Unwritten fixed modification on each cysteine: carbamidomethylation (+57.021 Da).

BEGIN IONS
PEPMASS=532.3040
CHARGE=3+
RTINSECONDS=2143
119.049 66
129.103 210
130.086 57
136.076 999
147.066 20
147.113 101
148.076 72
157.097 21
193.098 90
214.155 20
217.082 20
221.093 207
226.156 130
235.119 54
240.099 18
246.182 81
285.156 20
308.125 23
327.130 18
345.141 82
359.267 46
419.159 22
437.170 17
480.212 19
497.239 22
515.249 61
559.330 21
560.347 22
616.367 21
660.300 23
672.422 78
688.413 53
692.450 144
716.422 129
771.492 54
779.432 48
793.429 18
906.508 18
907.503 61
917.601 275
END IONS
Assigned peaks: 147.113: y1 +K | 246.182: y2 +V | 359.267: y3 +I | 692.450: y6 +PHV | 917.601: y8 +PK | 716.422: y13^2 | 221.093: b2 +YG | 308.125: b3 +S | 437.170: b4 +E | 129.103: y1-H2O | 130.086: y1-NH3 | 419.159: b4-H2O | 660.300: b6-H2O | 193.098: a2 | 217.082: internal SE | 226.156: internal PK | 235.119: internal PH | 327.130: internal SEQ-H2O | 345.141: internal SEQ | 672.422: internal PKPHVI | 136.076: Y immonium
Plausible peptides: {"YGSEQIPKPHVIVK": 0.99}
Chemical formula: C74H119N19O20
Error: +1.4 ppm
Bonds covered: 9 of 13
Measured neutral mass: 1593.890 Da

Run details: Sample: Homo sapiens. Fragmentation = HCD.